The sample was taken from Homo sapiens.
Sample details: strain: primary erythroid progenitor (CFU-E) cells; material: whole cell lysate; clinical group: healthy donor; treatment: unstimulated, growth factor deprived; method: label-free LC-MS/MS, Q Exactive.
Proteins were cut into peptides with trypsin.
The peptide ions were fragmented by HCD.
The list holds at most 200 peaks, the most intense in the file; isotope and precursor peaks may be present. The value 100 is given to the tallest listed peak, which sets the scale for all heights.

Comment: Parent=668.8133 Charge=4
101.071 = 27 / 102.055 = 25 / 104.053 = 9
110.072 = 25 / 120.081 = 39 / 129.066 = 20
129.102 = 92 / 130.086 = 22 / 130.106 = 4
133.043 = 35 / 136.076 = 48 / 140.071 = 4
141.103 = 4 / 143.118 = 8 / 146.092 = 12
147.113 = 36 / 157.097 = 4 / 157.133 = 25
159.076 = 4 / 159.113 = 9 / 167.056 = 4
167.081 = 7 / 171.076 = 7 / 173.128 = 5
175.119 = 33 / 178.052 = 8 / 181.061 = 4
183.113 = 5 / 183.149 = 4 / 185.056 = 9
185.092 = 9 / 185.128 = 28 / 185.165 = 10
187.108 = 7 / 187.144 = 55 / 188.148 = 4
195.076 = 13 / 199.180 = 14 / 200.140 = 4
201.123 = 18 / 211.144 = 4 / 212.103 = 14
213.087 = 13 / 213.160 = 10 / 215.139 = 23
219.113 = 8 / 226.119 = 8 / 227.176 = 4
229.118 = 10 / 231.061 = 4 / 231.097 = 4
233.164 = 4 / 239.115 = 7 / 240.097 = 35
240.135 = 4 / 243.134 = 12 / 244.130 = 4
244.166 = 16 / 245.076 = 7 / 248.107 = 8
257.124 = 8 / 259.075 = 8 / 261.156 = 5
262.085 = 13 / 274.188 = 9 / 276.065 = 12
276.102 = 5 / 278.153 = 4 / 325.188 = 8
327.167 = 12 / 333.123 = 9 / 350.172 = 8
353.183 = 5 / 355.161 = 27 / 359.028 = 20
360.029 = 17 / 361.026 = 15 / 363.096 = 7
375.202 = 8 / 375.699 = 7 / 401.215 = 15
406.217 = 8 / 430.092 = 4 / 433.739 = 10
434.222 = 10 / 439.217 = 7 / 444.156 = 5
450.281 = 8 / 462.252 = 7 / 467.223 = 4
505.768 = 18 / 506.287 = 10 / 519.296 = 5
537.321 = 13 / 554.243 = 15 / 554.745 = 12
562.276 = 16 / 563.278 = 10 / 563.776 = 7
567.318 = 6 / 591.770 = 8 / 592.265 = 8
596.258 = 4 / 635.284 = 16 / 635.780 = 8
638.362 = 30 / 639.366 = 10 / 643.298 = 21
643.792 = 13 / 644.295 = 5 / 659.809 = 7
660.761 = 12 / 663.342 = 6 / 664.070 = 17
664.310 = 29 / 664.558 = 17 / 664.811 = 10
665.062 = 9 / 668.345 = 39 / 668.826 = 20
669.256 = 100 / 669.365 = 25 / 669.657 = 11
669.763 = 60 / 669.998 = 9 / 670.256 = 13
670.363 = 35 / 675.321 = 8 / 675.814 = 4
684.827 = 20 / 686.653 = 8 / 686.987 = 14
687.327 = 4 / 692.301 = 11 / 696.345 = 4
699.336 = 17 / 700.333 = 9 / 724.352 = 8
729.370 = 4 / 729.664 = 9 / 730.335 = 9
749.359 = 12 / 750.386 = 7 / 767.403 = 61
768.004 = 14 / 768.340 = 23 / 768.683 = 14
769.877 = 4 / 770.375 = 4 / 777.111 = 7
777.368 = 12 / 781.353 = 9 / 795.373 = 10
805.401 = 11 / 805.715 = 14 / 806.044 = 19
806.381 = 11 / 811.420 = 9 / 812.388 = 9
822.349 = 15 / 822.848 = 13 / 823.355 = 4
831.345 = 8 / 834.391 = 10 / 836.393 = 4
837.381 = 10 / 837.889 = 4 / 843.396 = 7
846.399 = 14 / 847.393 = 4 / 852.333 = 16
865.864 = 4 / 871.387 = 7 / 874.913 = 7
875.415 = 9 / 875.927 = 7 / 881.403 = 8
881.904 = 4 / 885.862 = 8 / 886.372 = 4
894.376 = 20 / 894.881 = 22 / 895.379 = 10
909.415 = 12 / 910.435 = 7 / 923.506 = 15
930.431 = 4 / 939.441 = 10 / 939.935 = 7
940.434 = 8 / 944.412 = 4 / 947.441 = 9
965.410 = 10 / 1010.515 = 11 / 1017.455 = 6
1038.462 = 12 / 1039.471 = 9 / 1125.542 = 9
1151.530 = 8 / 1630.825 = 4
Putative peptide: QQIDELRDSDSVC[Carbamidomethyl]DSGVETSFRK as its M+1 isotope (probable)
Monoisotopic mass: 2670.2191 Da | Backbone bonds with an ion: 15 of 22 | Source protein: Nuclear factor NF-kappa-B p105 subunit (NFKB1, P19838)
Labelled peaks: 101.071 [a1], 102.055 [Imm-E], 120.081 [Imm-F], 129.102 [y1-18], 130.086 [y1-17], 130.106 [y1-18 13C], 133.043 [Imm-C(cam)], 147.113 [y1], 226.119 [internal SGV-18], 239.115 [b2-18], 240.097 [b2-17], 244.130 [internal SGV], 257.124 [b2], 353.183 [b3-17], 363.096 [internal C[Carbamidomethyl]DS], 375.202 [y6-18^2], 375.699 [y6-17^2], 433.739 [y7^2], 450.281 [y3], 462.252 [y8^2], 467.223 [b4-18], 505.768 [y9^2], 519.296 [y4-18], 537.321 [y4], 591.770 [b10-18^2], 596.258 [b5-18], 635.284 [b11-18^2], 635.780 [b11-18^2 13C], 638.362 [y5], 639.366 [y5 13C], 643.298 [y11^2], 664.070 [precursor-18^4], 664.310 [precursor-17^4], 664.558 [precursor-17^4 13C], 664.811 [precursor-17^4 13C2], 665.062 [precursor-17^4 13C3], 684.827 [b12-18^2], 686.653 [y18^3], 686.987 [y18^3 13C], 687.327 [y18^3 13C2], 729.664 [y19^3], 750.386 [y6-17], 767.403 [y6], 768.004 [y20^3], 768.340 [y20^3 13C], 805.715 [y21^3], 806.044 [y21^3 13C], 806.381 [y21^3 13C2], 822.349 [b14-18^2], 822.848 [b14-18^2 13C], 823.355 [b14-18^2 13C2], 831.345 [b14^2], 837.381 [y15^2], 837.889 [y15^2 13C], 865.864 [b15-18^2], 894.376 [b16-18^2], 894.881 [b16-18^2 13C], 895.379 [b16-18^2 13C2], 923.506 [y8], 944.412 [b17-17^2], 1010.515 [y9], 1017.455 [b18^2], 1125.542 [y10], 1151.530 [y20^2]